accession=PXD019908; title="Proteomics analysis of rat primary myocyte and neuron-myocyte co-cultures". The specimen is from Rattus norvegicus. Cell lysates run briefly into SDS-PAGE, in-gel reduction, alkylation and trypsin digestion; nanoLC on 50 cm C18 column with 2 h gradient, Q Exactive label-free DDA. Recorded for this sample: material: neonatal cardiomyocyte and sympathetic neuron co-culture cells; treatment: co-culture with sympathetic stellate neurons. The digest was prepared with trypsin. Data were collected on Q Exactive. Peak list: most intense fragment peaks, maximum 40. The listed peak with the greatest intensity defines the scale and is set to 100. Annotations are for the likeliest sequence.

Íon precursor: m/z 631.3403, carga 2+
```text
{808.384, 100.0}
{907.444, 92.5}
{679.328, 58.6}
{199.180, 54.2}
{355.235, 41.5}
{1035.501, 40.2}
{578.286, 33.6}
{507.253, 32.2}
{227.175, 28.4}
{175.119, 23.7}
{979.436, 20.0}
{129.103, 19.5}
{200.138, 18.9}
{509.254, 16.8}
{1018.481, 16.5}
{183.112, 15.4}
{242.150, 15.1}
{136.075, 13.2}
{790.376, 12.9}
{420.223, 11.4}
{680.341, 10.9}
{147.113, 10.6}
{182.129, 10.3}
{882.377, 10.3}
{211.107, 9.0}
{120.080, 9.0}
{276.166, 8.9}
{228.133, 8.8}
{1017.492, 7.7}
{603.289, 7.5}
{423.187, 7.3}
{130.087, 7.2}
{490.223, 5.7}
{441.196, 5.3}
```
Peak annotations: 175.119 = y1; 420.223 = y4; 507.253 = y5; 578.286 = y6; 679.328 = y7; 808.384 = y8; 907.444 = y9; 1035.501 = y10; 227.175 = b2; 355.235 = b3; 490.223 = y5-NH3; 790.376 = y8-H2O; 1017.492 = y10-H2O; 1018.481 = y10-NH3; 509.254 = y10-H2O 2+; 199.180 = a2; 200.138 = internal-QV-CO; 228.133 = internal-QV; 242.150 = internal-LQ
Top candidate: LLQVETASSSAR - secure, 99%
PTMs: none | Molecular formula: C52H92N16O20 | Calculated mass: 1260.6674 Da | Error: -1.1 ppm | Bond coverage: 8 of 11 | Protein match: Nuclear mitotic apparatus protein 1 (Numa1, F1LW91) | Residues: 1265-1276 | Species: Rattus norvegicus | Neutral mass: 1260.666 Da | Stretches of unproven order: S9-A11